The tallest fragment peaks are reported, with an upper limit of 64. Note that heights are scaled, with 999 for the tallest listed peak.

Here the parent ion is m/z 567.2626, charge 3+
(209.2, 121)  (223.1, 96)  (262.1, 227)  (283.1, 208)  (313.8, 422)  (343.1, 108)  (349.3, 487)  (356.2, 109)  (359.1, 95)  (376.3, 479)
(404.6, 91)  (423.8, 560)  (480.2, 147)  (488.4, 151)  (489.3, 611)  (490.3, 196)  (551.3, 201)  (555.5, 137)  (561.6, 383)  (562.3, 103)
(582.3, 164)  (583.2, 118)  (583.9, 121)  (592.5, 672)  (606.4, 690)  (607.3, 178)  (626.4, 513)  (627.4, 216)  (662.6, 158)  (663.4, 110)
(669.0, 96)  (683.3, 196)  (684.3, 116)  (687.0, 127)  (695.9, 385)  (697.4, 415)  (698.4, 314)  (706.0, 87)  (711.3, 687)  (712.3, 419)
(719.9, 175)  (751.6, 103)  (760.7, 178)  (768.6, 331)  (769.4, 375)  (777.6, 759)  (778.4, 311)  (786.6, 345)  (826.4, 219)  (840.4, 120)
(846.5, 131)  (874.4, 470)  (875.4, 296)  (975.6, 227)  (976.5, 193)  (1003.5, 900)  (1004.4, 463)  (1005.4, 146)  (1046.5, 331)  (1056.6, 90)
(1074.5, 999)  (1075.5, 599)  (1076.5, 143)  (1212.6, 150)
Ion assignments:
y2 +DK 262.1
y3 +N 376.3
y4 +I 489.3
y5 +H 626.4
y5(2+) 313.8
y6 +A 697.4
y6(2+) 349.3
y7 +E 826.4
b4 582.3
b5 +E 711.3
b5(2+) 356.2
b6 +Y 874.4
b7 +E 1003.5
b8 +A 1074.5
b9(2+) +H 606.4
b11(2+) +IN 719.9
b12(2+) +D 777.6
a2 283.1
a5 683.3
b12-18(2+) or y12(2+) 768.6
precursor-18(3+) 561.6
y4 M+1 490.3
y5 M+1 627.4
b6 M+1 875.4
b7 M+1 1004.4
b8 M+1 1075.5
Best hit: YFRDEYEAHINDK
Certainty: confident, 99%
Modifications: none
Monoisotopic mass: 1698.7638 Da
Precursor error: +1.3 ppm
Bond coverage: 9 of 12
Measured neutral mass: 1698.766 Da
Stretches of unproven order: Y1-D4

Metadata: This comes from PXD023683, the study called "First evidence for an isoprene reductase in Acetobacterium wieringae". Experimental condition: organism: enrichment culture (Acetobacterium wieringae and Comamonas sp.); material: cells; medium: H2/bicarbonate minimal medium; treatment: no isoprene; time: 10 days. Proteins were proteolysed with trypsin. Instrument: Orbitrap Fusion Lumos; fragmentation: HCD. The fragment scans are low resolution (about ±0.5 m/z).